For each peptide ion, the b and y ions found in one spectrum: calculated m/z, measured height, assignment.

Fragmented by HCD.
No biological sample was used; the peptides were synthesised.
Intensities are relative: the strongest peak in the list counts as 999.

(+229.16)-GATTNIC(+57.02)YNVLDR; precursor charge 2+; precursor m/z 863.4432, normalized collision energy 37
175.119 889 y1
287.192 230 b1
290.146 80 y2
358.229 200 b2
403.230 80 y3
459.276 999 b3
560.324 160 b4
674.367 480 b5
779.405 70 y6
787.451 400 b6
939.435 110 y7
947.482 270 b7
1052.519 60 y8
1110.545 70 b8
1166.562 90 y9
1224.588 150 b9
1267.610 130 y10
1368.658 110 y11
1551.767 120 b12

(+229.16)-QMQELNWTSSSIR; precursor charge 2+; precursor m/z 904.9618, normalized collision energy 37
175.119 719 y1
288.203 100 y2
358.229 999 b1
375.235 100 y3
462.267 140 y4
489.269 460 b2
532.280 50 y9++
549.299 160 y5
617.328 430 b3
650.347 190 y6
746.370 739 b4
836.426 250 y7
859.455 400 b5
950.469 280 y8
973.497 709 b6
1063.553 450 y9
1159.577 170 b7
1192.596 270 y10
1260.624 80 b8
1320.654 260 y11
1347.656 40 b9
1434.688 60 b10
1451.695 509 y12

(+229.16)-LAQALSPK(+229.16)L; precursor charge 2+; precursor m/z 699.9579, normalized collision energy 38
343.254 739 b1
414.291 380 b2
429.287 70 y6++
542.350 470 b3
586.413 999 y3
613.387 490 b4
634.411 230 b8++
673.445 509 y4
726.471 350 b5
786.529 220 y5
813.503 390 b6
857.566 160 y6
985.624 130 y7
1056.661 300 y8

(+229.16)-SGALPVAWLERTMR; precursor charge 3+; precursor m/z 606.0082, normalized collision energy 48
175.119 380 y1
282.158 50 y4++
306.159 70 y2
317.202 80 b1
374.224 220 b2
407.207 100 y3
445.261 999 b3
496.261 10 y7++
531.779 10 y8++
558.345 999 b4
563.308 20 y4
581.313 20 y9++
629.840 40 y10++
655.398 40 b5
686.382 20 y11++
754.466 70 b6
825.503 50 b7
1062.551 10 y8

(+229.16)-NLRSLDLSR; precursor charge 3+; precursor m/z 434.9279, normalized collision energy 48
175.119 879 y1
262.151 220 y2
307.203 240 b3++
344.213 999 b1
350.719 130 b4++
375.235 619 y3
407.261 50 b5++
457.297 270 b2
464.774 350 b6++
480.285 10 y8++
490.262 200 y4
603.346 50 y5
690.378 110 y6
700.430 20 b4

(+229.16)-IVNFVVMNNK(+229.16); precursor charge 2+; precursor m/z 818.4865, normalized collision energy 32
343.254 999 b1
376.276 300 y1
442.323 579 b2
490.319 270 y2
556.366 440 b3
604.362 440 y3
703.434 639 b4
735.402 679 y4
802.502 719 b5
834.471 709 y5
901.571 569 b6
933.539 440 y6
1032.611 230 b7
1080.607 270 y7
1146.654 140 b8
1194.650 539 y8
1260.697 110 b9
1293.719 649 y9

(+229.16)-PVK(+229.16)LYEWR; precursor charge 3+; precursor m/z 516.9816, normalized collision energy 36
175.119 320 y1
361.198 889 y2
392.278 160 b3++
426.291 40 b2
448.820 210 b4++
490.241 20 y3
530.352 300 b5++
562.327 50 y6++
594.873 999 b6++
611.861 30 y7++
653.304 40 y4
687.913 150 b7++
766.388 50 y5
1123.646 10 y6
1188.739 10 b6
1222.715 10 y7

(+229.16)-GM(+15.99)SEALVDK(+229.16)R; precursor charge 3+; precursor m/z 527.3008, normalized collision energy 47
175.119 230 y1
266.692 999 y2++
287.192 60 b1
324.206 30 y3++
373.740 10 y4++
430.282 10 y5++
434.227 10 b2
465.800 60 y6++
530.322 90 y7++
532.377 70 y2
573.838 50 y8++
647.404 20 y3
650.302 20 b4
721.339 20 b5

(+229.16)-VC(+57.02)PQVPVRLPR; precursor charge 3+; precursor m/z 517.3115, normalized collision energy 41
175.119 220 y1
271.182 20 y4++
272.172 130 y2
320.716 10 y5++
329.239 240 b1
369.243 120 y6++
385.256 80 y3
418.777 30 y7++
482.806 10 y8++
489.269 999 b2
531.333 190 y9++
541.357 10 y4
583.339 50 b8++
586.322 30 b3
611.348 250 y10++
640.425 10 y5
688.408 40 b10++
714.381 370 b4
737.478 180 y6
813.449 80 b5
836.547 30 y7
964.605 10 y8
1009.570 10 b7
1061.658 80 y9
1221.688 10 y10